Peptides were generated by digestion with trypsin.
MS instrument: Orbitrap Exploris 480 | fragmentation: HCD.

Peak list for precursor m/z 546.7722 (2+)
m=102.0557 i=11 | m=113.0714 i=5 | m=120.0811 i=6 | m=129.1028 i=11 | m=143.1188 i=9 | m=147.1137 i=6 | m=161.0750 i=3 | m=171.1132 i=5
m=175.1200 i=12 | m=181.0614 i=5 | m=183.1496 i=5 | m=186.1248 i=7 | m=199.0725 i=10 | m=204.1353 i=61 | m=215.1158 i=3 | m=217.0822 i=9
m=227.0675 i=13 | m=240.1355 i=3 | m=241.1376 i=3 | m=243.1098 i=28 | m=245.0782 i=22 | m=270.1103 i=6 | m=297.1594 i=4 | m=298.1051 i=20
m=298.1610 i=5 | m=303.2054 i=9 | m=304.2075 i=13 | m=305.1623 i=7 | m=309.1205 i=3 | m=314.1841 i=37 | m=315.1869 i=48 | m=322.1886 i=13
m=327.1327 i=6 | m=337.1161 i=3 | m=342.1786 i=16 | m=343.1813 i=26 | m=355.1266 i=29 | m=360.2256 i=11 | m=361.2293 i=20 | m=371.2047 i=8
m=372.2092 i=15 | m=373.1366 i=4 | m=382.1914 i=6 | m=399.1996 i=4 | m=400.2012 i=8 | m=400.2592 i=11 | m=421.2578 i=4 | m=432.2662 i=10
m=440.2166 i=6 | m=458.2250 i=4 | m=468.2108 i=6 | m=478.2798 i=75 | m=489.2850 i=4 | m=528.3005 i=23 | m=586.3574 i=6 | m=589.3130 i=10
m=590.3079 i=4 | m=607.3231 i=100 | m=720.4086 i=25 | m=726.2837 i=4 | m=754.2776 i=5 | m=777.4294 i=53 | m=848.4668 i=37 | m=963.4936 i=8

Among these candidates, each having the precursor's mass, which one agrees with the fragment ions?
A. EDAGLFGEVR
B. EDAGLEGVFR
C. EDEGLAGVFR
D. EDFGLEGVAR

The answer is B.

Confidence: 99%
Annotated peaks:
175.1200 → y1
322.1886 → y2
421.2578 → y3
478.2798 → y4
607.3231 → y5
720.4086 → y6
777.4294 → y7
848.4668 → y8
963.4936 → y9
245.0782 → b2
373.1366 → b4
305.1623 → y2-17
589.3130 → y5-18
227.0675 → b2-18
298.1051 → b3-18
355.1266 → b4-18
468.2108 → b5-18
102.0557 → a1
217.0822 → a2
143.1188 → internal-GL-28
171.1132 → internal-GL
120.0811 → imm F